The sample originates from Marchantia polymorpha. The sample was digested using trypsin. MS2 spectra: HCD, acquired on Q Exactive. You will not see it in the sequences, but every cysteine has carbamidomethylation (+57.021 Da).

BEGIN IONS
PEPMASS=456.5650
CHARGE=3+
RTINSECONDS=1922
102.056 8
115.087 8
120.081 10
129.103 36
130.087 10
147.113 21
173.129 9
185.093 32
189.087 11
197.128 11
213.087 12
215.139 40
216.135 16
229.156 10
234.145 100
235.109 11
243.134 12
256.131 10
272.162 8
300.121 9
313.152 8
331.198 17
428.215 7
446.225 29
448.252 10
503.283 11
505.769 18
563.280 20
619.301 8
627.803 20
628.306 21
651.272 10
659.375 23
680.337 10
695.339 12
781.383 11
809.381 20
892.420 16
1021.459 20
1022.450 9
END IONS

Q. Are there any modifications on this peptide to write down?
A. No, nothing to report.

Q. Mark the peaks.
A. 102.06 Imm-E | 129.10 y1-H2O | 130.09 y1-NH3 | 147.11 y1 | 185.09 internal-PD-CO | 197.13 internal-PV | 213.09 internal-PD | 215.14 a2 | 216.14 y2-H2O | 234.15 y2 | 243.13 b2 | 300.12 internal-PDS | 428.22 y4-H2O | 446.23 y4 | 448.25 y8++ | 505.77 y9++ | 563.28 y10++ | 627.80 y11++ | 628.31 y11++ 13C

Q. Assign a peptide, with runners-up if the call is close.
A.
1) IEDDRPPVPDSK, 0.99

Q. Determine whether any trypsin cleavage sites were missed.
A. No missed sites.